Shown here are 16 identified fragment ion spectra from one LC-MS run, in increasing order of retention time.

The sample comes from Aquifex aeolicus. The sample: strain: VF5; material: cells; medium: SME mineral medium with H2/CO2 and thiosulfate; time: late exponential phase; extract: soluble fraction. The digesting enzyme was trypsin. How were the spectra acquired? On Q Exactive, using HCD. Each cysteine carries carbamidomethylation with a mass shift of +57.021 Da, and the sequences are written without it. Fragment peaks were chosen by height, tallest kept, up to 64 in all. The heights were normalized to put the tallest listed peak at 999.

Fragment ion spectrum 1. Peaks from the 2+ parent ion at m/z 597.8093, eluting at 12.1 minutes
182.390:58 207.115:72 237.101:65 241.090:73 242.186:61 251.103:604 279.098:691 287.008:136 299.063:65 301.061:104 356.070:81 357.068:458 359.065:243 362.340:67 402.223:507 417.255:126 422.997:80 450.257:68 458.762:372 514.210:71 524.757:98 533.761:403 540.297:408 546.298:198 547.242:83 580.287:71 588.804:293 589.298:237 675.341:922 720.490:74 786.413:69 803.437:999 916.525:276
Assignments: y3 +NRK 417.255, y4 +E 546.298, y5 +E 675.341, y6 +K 803.437, y6²⁺ 402.223, y7 +I 916.525, y7²⁺ 458.762, y8²⁺ +Y 540.297, b2 +DY 279.098, b8²⁺ 524.757, y6-NH3 786.413, y7-NH3²⁺ 450.257, a2 251.103, precursor-H2O²⁺ 588.804, precursor-NH3²⁺ 589.298, internal IK 242.186
What it could be:
* DYIKEENRK, 99%
Cleavages seen: 7 of 8
Residues the ladder does not order: N7-R8

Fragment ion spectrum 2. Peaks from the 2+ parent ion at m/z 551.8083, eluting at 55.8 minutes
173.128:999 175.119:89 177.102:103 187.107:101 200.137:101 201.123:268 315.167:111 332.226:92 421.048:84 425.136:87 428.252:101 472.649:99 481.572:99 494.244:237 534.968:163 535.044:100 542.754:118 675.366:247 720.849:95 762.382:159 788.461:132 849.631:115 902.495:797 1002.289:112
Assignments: y6 675.366, y7 +L 788.461, y8 +N 902.495, b2 +TV 201.123, b3 +N 315.167, b4 +L 428.252, a2 173.128
What it could be:
* TVNLTEQGIK, 90%
Cleavages seen: 3 of 9
Residues the ladder does not order: T1-V2, T5-K10

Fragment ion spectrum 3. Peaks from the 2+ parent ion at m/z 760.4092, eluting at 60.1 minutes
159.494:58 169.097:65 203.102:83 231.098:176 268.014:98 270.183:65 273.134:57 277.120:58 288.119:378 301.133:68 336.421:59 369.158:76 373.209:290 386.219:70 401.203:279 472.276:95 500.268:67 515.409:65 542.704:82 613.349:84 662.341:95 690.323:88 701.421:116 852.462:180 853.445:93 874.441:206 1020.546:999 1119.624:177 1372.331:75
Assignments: y8 852.462, y10 +PA 1020.546, y11 +V 1119.624, b2 +TE 231.098, b3 +G 288.119, b4 +I 401.203, b5 +V 500.268, a2 203.102, a4 373.209, a5 472.276, internal PA 169.097, internal GIV 270.183
What it could be:
* TEGIVPAPESAHAIK, 90%
Cleavages seen: 5 of 14
Residues the ladder does not order: T1-E2, P6-A7, P8-K15

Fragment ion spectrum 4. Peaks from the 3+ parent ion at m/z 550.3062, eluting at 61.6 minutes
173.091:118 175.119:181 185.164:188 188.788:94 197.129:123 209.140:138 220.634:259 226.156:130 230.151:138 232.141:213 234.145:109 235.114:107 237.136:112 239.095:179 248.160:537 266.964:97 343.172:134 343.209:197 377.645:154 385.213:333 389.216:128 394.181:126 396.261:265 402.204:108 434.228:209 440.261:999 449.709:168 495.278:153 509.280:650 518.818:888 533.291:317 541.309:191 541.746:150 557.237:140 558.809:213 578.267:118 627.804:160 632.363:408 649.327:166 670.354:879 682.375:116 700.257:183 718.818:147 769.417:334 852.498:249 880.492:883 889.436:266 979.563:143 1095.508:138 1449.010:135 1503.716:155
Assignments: y2 +TK 248.160, y4 +GE 434.228, y5 +V 533.291, y6 +V 632.363, y7 +H 769.417, y7²⁺ 385.213, y9 +PL 979.563, b3 +RGE 343.172, b5 +VV 541.309, b6 +E 670.354, b8 +PL 880.492, b9²⁺ +H 509.280, b10²⁺ +V 558.809, y2-H2O 230.151, a8 852.498, internal HV-CO 209.140, internal HV 237.136
What it could be:
* RGEVVEPLHVVGETK, 99%
Cleavages seen: 8 of 14
Residues the ladder does not order: R1-E3, P7-L8, G12-E13, T14-K15

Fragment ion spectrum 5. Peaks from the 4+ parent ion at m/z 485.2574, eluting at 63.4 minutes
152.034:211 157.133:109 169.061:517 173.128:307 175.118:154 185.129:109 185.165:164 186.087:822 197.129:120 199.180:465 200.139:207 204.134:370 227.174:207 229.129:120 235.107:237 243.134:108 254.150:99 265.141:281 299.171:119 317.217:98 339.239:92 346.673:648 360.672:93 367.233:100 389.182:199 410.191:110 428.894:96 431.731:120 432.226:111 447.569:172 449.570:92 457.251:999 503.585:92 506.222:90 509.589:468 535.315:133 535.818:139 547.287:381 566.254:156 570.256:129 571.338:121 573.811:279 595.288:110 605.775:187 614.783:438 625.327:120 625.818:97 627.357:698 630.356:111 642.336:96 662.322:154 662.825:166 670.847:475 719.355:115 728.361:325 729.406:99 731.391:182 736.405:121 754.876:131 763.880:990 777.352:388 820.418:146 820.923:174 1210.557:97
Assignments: y2 +GK 204.134, y3 +L 317.217, y11²⁺ 573.811, y12²⁺ +H 642.336, y13²⁺ +G 670.847, y13³⁺ 447.569, y14²⁺ +D 728.361, y15²⁺ +A 763.880, y15³⁺ 509.589, y16²⁺ +I 820.418, y16³⁺ 547.287, b2 +GQ 186.087, b3 +I 299.171, y14-H2O²⁺ 719.355, y15-H2O²⁺ 754.876, b2-NH3 169.061, y16²⁺+i 820.923
What it could be:
* GQIIADGHSTDRGELALGK, 99%
Cleavages seen: 9 of 18
Residues the ladder does not order: G1-Q2, S9-A16, G18-K19

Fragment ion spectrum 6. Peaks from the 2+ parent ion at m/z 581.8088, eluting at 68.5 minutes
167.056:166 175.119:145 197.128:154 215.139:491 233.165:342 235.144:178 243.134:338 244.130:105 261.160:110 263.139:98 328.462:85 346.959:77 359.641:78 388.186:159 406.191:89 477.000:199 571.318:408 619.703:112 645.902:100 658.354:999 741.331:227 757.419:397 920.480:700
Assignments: y1 +R 175.119, y5 571.318, y6 +S 658.354, y7 +V 757.419, y8 +Y 920.480, b2 +EI 243.134, b3 +Y 406.191, b3-H2O 388.186, a2 215.139, internal YV-CO 235.144, internal YV 263.139
What it could be:
* EIYVSPEVAR, 99%
Cleavages seen: 5 of 9
Residues the ladder does not order: E1-I2, P6-A9

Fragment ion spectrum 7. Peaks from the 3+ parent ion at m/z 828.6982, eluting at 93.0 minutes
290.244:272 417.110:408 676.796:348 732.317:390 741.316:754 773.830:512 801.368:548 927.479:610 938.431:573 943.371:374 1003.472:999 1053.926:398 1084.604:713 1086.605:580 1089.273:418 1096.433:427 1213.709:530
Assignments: y8 1003.472, y13²⁺ 773.830, b7 801.368, b8 +H 938.431, b12²⁺ 676.796, b13²⁺ +E 741.316, b16²⁺ +PFC 943.371, b13-H2O²⁺ 732.317
What it could be:
* TGEEEVRHPSDDEPFCAYAFK, 90%
Cleavages seen: 5 of 20
Residues the ladder does not order: T1-R7, P9-D12, P14-C16, A17-K21

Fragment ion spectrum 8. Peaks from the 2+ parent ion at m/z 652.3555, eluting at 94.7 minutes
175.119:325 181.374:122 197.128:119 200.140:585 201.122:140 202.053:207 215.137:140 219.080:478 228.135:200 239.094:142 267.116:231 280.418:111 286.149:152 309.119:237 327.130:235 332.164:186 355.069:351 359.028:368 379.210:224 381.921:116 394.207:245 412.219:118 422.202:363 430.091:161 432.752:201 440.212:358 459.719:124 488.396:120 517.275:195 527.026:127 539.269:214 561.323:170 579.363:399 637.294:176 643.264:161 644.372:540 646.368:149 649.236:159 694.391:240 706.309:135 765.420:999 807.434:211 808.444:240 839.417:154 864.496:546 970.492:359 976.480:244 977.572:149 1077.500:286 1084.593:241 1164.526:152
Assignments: y1 +R 175.119, y4 +KYL 579.363, y5 +D 694.391, y6 +A 765.420, y7 +V 864.496, y7²⁺ 432.752, y8 +L 977.572, y10²⁺ +GS 561.323, b4 327.130, b5 +L 440.212, b4-H2O 309.119, b5-H2O 422.202, a5 412.219
What it could be:
* [-17.0265]-QAGSLVADKYLR, 99%
Cleavages seen: 7 of 11
Residues the ladder does not order: Q1-A2, G3-S4, K9-L11

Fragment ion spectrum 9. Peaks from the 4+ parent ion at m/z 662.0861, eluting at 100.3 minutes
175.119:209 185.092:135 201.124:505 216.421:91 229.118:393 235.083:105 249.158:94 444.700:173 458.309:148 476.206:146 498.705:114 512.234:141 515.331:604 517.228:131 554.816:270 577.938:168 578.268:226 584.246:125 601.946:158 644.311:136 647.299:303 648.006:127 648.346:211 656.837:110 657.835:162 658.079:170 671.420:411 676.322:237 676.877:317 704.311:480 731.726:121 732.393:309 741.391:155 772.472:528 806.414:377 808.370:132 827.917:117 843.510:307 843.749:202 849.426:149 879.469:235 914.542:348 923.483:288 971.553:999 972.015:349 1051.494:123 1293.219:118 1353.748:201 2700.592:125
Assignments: y1 +R 175.119, y4 +GII 458.309, y5 +G 515.331, y7 +GV 671.420, y8 +T 772.472, y9 +A 843.510, y10 +A 914.542, y11 +G 971.553, y12²⁺ +H 554.816, y14²⁺ +PF 676.877, y15²⁺ +E 741.391, y17²⁺ +YI 879.469, y19³⁺ +PS 648.006, y23³⁺ 806.414, y24³⁺ +E 849.426, b2 +VE 229.118, b6 704.311, b8²⁺ +PS 444.700, b11²⁺ +YIE 647.299, b15³⁺ 577.938, y15-H2O²⁺ 732.393, b9-H2O²⁺ 517.228, a2 201.124, a6 676.322, precursor-NH3⁴⁺ 657.835, internal PS 185.092, b15³⁺+i 578.268, y19³⁺+i 648.346
What it could be:
* VESHNHPSYIEPFHGAATGVGGIIR, 99%
Cleavages seen: 15 of 24
Residues the ladder does not order: S3-H6, P7-S8, Y9-I10, P12-F13, G19-V20, G22-I24

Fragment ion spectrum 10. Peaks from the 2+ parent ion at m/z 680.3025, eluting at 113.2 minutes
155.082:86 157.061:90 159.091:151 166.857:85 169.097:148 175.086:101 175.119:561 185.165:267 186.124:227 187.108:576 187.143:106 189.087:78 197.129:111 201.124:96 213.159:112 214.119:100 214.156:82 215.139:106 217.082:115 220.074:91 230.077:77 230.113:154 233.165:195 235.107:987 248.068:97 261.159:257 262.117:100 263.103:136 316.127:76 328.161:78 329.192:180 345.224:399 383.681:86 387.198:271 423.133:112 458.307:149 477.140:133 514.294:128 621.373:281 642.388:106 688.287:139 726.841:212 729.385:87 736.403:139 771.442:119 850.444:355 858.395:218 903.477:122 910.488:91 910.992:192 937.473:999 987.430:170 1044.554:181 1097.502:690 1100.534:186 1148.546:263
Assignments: y1 +R 175.119, y3 +GL 345.224, y4 +L 458.307, y5 +Y 621.373, y6 +D 736.403, y7 +N 850.444, y8 +S 937.473, y9 +C 1097.502, b2 +DF 263.103, b3 +C 423.133, a2 235.107, internal CS-CO 220.074, internal ND 230.077, internal CS 248.068, internal CSND 477.140
What it could be:
* DFCSNDYLGLR, 99%
Cleavages seen: 8 of 10
Residues the ladder does not order: D1-F2, G9-L10

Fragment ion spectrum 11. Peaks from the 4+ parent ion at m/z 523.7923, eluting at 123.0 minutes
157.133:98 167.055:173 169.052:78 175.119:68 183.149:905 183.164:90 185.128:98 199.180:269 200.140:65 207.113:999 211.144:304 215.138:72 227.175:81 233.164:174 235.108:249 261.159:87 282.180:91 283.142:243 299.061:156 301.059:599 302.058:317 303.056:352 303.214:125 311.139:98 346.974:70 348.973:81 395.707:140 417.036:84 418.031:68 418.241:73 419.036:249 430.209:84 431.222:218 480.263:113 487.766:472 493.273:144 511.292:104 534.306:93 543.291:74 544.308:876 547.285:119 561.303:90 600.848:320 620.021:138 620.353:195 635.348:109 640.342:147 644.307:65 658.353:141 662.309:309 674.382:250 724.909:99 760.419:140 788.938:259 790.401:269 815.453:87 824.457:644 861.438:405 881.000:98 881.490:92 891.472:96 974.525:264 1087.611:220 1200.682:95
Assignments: y2 +RK 303.214, y3 +D 418.241, y4 +E 547.285, y5 +D 662.309, y6 +K 790.401, y6²⁺ 395.707, y7 +A 861.438, y7²⁺ 431.222, y8 +L 974.525, y8²⁺ 487.766, y9 +L 1087.611, y9²⁺ 544.308, y10 +I 1200.682, y10²⁺ 600.848, y11²⁺ +F 674.382, y12²⁺ +T 724.909, y13²⁺ +A 760.419, y14²⁺ +G 788.938, y15²⁺ +A 824.457, y16²⁺ +I 881.000, y17³⁺ +P 620.021, b2 +AY 235.108, y5-H2O 644.307, y15-H2O²⁺ 815.453, a2 207.113, internal IA-CO 157.133, internal PI-CO 183.149, internal IA 185.128, internal IL-CO 199.180, internal AK 200.140, internal PI 211.144, internal IL 227.175, internal FI-CO 233.164, internal FI 261.159, internal PIA 282.180, y17³⁺+i 620.353
What it could be:
* AYPIAGATFILLAKDEDRK, 99%
Cleavages seen: 16 of 18
Residues the ladder does not order: A1-Y2, R18-K19

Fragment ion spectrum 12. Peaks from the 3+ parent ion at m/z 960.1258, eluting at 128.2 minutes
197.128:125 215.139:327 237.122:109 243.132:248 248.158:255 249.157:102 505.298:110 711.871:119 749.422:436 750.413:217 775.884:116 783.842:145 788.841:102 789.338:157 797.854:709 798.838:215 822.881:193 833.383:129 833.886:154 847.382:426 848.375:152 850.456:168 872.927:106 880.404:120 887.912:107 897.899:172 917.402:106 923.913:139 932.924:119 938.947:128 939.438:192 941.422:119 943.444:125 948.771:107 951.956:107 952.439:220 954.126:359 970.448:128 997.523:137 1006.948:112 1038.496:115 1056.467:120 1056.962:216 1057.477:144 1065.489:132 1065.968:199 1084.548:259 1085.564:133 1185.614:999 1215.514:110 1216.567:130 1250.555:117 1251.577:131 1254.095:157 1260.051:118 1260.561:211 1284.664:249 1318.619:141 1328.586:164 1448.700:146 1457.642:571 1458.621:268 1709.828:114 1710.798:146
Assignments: y2 +TK 248.158, y5 +GSI 505.298, y7 +PF 749.422, y8 +T 850.456, y9 +F 997.523, y10 +S 1084.548, y11 +T 1185.614, y12 +V 1284.664, y14²⁺ +EH 775.884, y22²⁺ 1254.095, y23²⁺ +E 1318.619, b2 +EL 243.132, b10 1215.514, b11 +I 1328.586, b12 +E 1457.642, b13²⁺ +H 797.854, b14²⁺ +V 847.382, b15²⁺ +T 897.899, b16²⁺ +S 941.422, b18²⁺ +FT 1065.489, b13-H2O²⁺ 788.841, b13-NH3²⁺ 789.338, b16-NH3²⁺ 932.924, b18-H2O²⁺ 1056.467, b18-NH3²⁺ 1056.962, b22-H2O²⁺ 1250.555, a2 215.139, precursor-H2O³⁺ 954.126
What it could be:
* ELEEENDERAIEHVTSFTPFGSITK, 98%
Cleavages seen: 13 of 24
Residues the ladder does not order: E1-L2, E4-A10, P19-F20, G21-I23, T24-K25

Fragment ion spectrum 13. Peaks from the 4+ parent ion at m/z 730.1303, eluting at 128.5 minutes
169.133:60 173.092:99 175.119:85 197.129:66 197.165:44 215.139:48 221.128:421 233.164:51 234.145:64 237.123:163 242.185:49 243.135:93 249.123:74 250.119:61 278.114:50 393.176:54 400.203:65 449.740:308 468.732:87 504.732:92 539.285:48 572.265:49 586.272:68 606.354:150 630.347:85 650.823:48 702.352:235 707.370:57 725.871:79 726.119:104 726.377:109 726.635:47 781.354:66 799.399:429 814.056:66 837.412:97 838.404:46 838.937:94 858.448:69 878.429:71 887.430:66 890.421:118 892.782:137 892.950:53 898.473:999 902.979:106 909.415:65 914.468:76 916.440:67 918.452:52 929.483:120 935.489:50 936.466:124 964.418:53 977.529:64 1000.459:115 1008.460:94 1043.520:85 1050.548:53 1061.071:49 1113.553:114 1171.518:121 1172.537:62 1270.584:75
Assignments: y2 +SK 234.145, y5 +FSA 539.285, y6 +Y 702.352, y7 +P 799.399, y7²⁺ 400.203, y8 +H 936.466, y8²⁺ 468.732, y15²⁺ 838.937, y16²⁺ +K 902.979, y23³⁺ 892.782, b2 +KL 242.185, b7 837.412, b8 +Y 1000.459, b9 +I 1113.553, b15²⁺ 878.429, y8-H2O 918.452, precursor-NH3⁴⁺ 725.871, internal FSAS 393.176, precursor-NH3⁴⁺+i 726.119
What it could be:
* KLSEYSEYIKENTGLLLHPYFSASK, 90%
Cleavages seen: 11 of 24
Residues the ladder does not order: K1-L2, S3-E7, E11-L15, F21-A23, S24-K25

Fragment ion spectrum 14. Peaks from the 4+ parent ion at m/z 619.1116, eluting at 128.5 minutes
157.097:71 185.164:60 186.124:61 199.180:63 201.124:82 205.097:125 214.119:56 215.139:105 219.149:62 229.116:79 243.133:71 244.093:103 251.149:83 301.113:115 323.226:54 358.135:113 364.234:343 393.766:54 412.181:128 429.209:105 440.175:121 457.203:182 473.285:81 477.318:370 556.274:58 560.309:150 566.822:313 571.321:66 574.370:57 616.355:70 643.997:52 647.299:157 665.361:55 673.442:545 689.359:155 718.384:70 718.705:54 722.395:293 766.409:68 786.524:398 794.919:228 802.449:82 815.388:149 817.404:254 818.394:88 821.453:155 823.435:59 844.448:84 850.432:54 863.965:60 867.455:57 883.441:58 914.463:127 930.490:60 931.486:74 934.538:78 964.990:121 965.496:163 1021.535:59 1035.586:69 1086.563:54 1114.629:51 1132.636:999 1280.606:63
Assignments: y6 665.361, y8 +VG 821.453, y9 +L 934.538, y10 +T 1035.586, y11 +P 1132.636, y11²⁺ 566.822, y12²⁺ +V 616.355, y15²⁺ +GEN 766.409, y16²⁺ +G 794.919, y17²⁺ +V 844.448, b3 +LIH 364.234, b4 +L 477.318, b5 +P 574.370, b6 +V 673.442, b7 +I 786.524, b7²⁺ 393.766, y11-H2O 1114.629, a2 199.180, internal VG 157.097, internal NV-CO 186.124, internal GF 205.097, internal NV 214.119, internal TL 215.139, internal EN 244.093, internal IH 251.149, internal GEN 301.113, internal GGEN 358.135
What it could be:
* LIHLPVIVGGENVPTLVGGEGFKK, 90%
* IIHLPVIVGGENVPTLVGGEGFKK, 10%
The I/L forms fit the peaks equally well.
Cleavages seen: 13 of 23
Residues the ladder does not order: L1-H3, G10-N12, V17-G18, G19-K24

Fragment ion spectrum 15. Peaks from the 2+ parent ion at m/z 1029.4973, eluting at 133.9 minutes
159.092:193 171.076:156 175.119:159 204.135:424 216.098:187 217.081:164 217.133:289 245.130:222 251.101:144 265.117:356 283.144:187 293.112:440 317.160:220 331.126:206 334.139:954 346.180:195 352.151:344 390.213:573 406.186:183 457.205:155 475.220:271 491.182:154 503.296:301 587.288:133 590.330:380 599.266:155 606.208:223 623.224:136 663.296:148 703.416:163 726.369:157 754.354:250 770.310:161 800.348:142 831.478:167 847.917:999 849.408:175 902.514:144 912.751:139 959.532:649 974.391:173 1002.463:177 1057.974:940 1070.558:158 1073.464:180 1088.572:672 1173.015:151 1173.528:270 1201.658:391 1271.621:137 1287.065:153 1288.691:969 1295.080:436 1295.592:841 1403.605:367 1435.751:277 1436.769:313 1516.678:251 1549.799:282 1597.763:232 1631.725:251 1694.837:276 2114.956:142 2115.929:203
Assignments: y2 +GK 204.135, y3 +W 390.213, y4 +L 503.296, y5 +S 590.330, y6 +L 703.416, y7 +Q 831.478, y8 +A 902.514, y9 +G 959.532, y10 +E 1088.572, y11 +L 1201.658, y12 +S 1288.691, y13 +F 1435.751, y14 +N 1549.799, b2 +YE 293.112, b5 +SEN 623.224, b6 +F 770.310, y10-H2O 1070.558, b4-H2O 491.182, b5-NH3 606.208, a2 265.117, a3 352.151, internal SEN 331.126, imm(W) 159.092
What it could be:
* YESENFSLEGAQLSLWGK, 99%
Cleavages seen: 14 of 17
Residues the ladder does not order: Y1-E2, S3-E4, G17-K18

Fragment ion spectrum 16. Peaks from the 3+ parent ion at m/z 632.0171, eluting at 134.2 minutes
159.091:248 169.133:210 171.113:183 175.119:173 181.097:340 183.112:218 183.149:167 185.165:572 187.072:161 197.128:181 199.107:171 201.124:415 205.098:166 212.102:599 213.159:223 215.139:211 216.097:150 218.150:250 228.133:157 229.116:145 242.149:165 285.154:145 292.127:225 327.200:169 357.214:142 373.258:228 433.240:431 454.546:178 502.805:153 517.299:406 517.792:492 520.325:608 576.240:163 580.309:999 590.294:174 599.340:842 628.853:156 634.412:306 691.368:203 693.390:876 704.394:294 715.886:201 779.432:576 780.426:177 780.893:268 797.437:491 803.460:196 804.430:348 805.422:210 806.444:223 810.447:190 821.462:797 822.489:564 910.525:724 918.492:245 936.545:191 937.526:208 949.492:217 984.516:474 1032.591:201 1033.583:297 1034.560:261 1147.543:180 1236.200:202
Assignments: y2 +AK 218.150, y4 +SQ 433.240, y5 +F 580.309, y6 +L 693.390, y8 +YQ 984.516, b5 599.340, b7 +PT 797.437, b8 +L 910.525, y2-NH3 201.124, y7-NH3 804.430, b7-H2O 779.432
What it could be:
* KEELVPTLYQLFSQAK, 99%
Cleavages seen: 7 of 15
Residues the ladder does not order: K1-V5, P6-T7, Y9-Q10, S13-Q14, A15-K16